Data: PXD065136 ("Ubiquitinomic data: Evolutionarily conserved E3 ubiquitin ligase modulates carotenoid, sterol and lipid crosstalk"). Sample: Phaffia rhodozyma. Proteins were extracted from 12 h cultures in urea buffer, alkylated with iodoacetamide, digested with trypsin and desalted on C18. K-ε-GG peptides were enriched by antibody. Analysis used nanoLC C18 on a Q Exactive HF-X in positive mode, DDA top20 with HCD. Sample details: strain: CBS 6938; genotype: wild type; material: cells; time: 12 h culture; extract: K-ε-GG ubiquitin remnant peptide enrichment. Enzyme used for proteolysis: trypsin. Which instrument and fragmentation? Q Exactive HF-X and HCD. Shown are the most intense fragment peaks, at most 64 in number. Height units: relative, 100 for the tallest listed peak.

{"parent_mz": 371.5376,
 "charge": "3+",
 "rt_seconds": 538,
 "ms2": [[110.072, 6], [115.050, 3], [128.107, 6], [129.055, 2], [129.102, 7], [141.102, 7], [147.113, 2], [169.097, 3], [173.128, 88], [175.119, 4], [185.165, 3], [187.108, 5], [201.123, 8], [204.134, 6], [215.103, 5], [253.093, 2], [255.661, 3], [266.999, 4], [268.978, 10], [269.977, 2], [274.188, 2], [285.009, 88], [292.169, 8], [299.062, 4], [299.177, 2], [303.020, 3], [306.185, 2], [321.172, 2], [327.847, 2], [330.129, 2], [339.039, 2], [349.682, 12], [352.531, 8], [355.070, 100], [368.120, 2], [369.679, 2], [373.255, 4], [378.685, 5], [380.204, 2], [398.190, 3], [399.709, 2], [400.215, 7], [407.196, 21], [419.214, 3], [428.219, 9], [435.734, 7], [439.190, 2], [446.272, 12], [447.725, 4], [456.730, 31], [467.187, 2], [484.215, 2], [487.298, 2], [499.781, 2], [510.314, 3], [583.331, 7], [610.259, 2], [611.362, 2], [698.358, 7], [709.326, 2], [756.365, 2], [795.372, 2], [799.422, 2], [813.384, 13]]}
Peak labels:
y(8)++	435.734
y(7)++	400.215
Imm-H	110.072
y(1)	175.119
y(3)	373.255
y(4)++	255.661
y(4)	510.314
y(5)	611.362
y(5)++	306.185
y(7)	799.422
y(2)	274.188
Possible peptides:
  K[GG]AGMTHVVR, 90%
Modified residues: a diglycine remnant of ubiquitin on K1
Molecular formula: C46H81N17O13S
Theoretical neutral mass: 1111.5920 Da
Share of listed intensity explained: 7%
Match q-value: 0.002
Protein's organism: Phaffia rhodozyma
Measured neutral mass: 1111.591 Da
Peptide ends: one end was not made by the enzyme
Residues the ladder does not order: G3-M4